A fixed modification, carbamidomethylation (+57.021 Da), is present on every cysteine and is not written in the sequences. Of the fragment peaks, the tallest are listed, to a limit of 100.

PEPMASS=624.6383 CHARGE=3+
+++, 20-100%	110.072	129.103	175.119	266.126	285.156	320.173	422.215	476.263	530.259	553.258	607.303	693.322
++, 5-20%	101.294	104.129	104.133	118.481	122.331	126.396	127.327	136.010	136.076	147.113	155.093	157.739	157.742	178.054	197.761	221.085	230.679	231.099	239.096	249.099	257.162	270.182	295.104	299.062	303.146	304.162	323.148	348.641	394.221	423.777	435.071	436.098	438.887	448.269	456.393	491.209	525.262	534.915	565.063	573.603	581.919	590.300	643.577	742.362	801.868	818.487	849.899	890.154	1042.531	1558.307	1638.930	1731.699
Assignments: 175.119 is y1+ +R | 304.162 is y2+ +E | 530.259 is y4+ +PE | 693.322 is y5+ +Y | 801.868 is y14++ | 534.915 is y14+++ | 270.182 is b3+ +GVI | 1042.531 is b11+ | 590.300 is b12++ +H | 849.899 is y15-NH3++ | 129.103 is a2+ | 110.072 is immonium H | 136.076 is immonium Y
Best hit: GVIADRGSGTQHYPEER (prob. 0.90)
Theoretical neutral mass: 1870.8922 Da; Intensity explained: 29%; Cleavages seen: 6 of 16; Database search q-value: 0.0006; Source protein: SAFB-like transcription modulator (Sltm, Q8CH25); Location: 932-948; Measured neutral mass: 1870.893 Da

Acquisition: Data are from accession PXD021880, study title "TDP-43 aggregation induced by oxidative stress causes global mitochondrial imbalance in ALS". The material is from Mus musculus. The protease used was trypsin. The data come from Q Exactive HF. Where isotope peaks gave a fragment's charge, it was converted to its singly charged m/z.